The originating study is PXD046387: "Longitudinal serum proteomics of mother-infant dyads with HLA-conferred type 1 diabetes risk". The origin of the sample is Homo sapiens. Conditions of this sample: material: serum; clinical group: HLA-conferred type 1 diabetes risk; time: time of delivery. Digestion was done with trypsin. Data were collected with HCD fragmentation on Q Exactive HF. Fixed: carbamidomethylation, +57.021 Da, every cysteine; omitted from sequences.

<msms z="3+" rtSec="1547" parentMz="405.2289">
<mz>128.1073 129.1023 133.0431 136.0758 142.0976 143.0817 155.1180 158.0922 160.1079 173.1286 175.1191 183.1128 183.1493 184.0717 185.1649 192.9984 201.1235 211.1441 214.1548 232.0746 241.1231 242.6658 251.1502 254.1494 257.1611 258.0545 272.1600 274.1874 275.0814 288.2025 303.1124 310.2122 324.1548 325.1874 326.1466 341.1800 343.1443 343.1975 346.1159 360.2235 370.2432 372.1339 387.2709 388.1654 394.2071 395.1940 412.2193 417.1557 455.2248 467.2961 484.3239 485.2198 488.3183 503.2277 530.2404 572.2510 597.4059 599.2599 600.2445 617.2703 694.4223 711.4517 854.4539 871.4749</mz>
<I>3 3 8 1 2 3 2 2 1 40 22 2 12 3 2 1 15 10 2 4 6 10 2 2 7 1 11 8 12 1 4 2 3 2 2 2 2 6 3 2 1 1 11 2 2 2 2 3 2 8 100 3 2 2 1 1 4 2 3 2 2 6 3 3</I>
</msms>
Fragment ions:
175.1191	y1 +R
274.1874	y2 +V
387.2709	y3 +I
484.3239	y4 +P
242.6658	y4^2
597.4059	y5 +L
711.4517	y6 +N
871.4749	y7 +C
201.1235	b2 +TV
272.1600	b3 +A
343.1975	b4 +A
503.2277	b5 +C
617.2703	b6 +N
158.0922	y1-NH3
257.1611	y2-NH3
370.2432	y3-NH3
467.2961	y4-NH3
694.4223	y6-NH3
854.4539	y7-NH3
183.1128	b2-H2O
254.1494	b3-H2O
325.1874	b4-H2O
485.2198	b5-H2O
599.2599	b6-H2O
600.2445	b6-NH3
173.1286	a2
143.0817	int AA
183.1493	int LP-CO
211.1441	int LP
232.0746	int AC
275.0814	int CN
303.1124	int AAC
310.2122	int PIV
346.1159	int ACN
388.1654	int CNL
417.1557	int AACN
133.0431	imm(C(cam))
Likeliest peptide: TVAACNLPIVR
Estimated probability: 99%
PTMs: only the fixed ones
Molecular formula: C52H92N16O15S
Precursor error: -0.0 ppm
Bond coverage: 9 of 10
Source protein: Protein AMBP (AMBP, P02760)
Organism: Homo sapiens
Precursor neutral mass: 1212.665 Da